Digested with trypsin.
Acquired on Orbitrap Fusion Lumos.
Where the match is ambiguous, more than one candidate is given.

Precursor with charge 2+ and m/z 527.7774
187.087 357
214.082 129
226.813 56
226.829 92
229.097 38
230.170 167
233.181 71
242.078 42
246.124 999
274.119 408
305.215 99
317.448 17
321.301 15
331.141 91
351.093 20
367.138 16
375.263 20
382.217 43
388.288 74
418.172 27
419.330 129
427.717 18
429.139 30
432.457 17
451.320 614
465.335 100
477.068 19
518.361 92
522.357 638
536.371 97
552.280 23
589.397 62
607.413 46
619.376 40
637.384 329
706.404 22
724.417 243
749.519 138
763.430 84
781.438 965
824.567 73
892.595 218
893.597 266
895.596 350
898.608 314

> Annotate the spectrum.
a2 (246.124) | b2 (274.119) | cleaved tag (305.215) | b3 (331.141) | y5-H2O^2+ (382.217) | b4 (418.172) | y1 (451.320) | y2 (522.357) | y3-H2O (619.376) | y3 (637.384) | y4-H2O (706.404) | y4 (724.417) | y5-H2O (763.430) | y5 (781.438)

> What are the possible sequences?
1. SWGSDAK(tmtpro) [0.98]

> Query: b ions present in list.
b2, b3 and b4.

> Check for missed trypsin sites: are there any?
Zero.

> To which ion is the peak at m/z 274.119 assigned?
The peak at m/z 274.119 is assigned to b2, which represents the first 2 residues (SW), charge 1+.

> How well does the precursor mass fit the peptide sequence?
Against the calculated m/z of 527.7781, the error is -1.2 ppm.